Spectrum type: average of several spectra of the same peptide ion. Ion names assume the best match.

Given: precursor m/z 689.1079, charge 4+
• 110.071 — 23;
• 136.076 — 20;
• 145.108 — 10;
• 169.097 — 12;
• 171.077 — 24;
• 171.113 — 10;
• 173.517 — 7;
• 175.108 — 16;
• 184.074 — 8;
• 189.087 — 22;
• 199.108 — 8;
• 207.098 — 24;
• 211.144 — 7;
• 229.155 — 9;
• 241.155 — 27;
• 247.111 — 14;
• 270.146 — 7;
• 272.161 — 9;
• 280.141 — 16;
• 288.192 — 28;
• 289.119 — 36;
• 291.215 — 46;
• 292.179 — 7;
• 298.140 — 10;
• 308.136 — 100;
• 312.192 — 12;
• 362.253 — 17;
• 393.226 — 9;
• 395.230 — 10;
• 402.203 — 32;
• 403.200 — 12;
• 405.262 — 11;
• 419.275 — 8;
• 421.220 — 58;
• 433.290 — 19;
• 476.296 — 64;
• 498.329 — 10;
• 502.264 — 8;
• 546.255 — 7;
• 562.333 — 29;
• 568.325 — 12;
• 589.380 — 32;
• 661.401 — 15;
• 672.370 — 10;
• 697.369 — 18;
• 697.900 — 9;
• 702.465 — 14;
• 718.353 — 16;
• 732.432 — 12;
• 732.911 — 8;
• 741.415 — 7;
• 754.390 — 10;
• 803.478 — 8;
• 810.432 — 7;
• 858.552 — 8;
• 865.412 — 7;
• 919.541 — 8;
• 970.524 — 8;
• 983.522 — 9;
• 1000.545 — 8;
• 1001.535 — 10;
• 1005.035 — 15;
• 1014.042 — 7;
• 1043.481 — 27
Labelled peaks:
476.296	y3
291.215	y1
589.380	y4
1043.481	b8
136.076	imm(Y)
697.369	b4
702.465	y5
312.192	LPT internal
568.325	b3
403.200	PTFG internal
405.262	b2
145.108	tag ion
754.390	b5
502.264	PTFGV internal
419.275	y2
858.552	y7
292.179	b1
Interpretation: [iTRAQ4plex]-FIYEGSSDFSC[Carbamidomethyl]LPTFGVIIGQK[iTRAQ4plex]
Confidence: 99%
Modified residues: an iTRAQ 4-plex tag on the N-terminus, carbamidomethylation on C11 and an iTRAQ 4-plex tag on K22
Calculated mass: 2752.4026 Da
Bonds covered: 12 of 21
Residues whose order the peaks leave open: S6-D8, F9-F15, G16-V17

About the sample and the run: Source organism: Plasmodium falciparum. The peptide ions were fragmented by HCD.